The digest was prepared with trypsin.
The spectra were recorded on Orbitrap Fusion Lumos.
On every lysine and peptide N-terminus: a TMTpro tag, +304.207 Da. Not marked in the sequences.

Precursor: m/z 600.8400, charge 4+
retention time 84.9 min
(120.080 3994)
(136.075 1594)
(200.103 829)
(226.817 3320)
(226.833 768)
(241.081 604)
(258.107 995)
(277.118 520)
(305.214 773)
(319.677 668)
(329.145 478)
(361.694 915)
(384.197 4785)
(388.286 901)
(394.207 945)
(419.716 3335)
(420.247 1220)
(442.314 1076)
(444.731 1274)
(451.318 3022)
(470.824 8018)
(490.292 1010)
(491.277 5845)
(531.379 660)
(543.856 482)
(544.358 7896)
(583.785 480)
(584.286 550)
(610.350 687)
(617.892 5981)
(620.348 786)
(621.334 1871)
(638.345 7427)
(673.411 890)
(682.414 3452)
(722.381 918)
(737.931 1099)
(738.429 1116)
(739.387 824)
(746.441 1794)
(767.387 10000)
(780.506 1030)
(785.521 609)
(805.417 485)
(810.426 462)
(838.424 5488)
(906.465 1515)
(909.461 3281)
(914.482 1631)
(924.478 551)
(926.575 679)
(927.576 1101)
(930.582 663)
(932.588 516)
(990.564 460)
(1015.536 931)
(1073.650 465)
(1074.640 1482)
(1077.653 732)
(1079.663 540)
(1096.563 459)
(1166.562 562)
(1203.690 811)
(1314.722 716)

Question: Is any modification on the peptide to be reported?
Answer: No.

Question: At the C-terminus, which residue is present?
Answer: Lysine, i.e. K.

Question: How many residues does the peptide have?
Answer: Number of residues: 13.

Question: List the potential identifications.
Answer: {"DAFEAAQEFFGKK": "99%"}

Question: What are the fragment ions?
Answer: 767.387: b4 | 470.824: y3^2 | 544.358: y4^2 | 638.345: b3 | 617.892: y5^2 | 491.277: b2 | 838.424: b5 | 120.080: immonium F | 682.414: y6^2 | 909.461: b6 | 451.318: y1 | 746.441: y7^2 | 738.429: y7-NH3^2 13C | 737.931: y7-NH3^2 | 442.314: y2^2 | 258.107: int QE | 673.411: y6-H2O^2 | 200.103: int AQ | 739.387: a4 | 305.214: cleaved tag | 610.350: a3 | 1166.562: b8 | 277.118: int FE | 329.145: int AQE | 810.426: a5

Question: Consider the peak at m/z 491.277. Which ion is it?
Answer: m/z 491.277: b2, the first 2 residues (DA), charge 1+.

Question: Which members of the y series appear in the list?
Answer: y1, y2, y3, y4, y5, y6 and y7.

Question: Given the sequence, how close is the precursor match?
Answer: That is an error of +0.1 ppm, since the calculated m/z is 600.8399.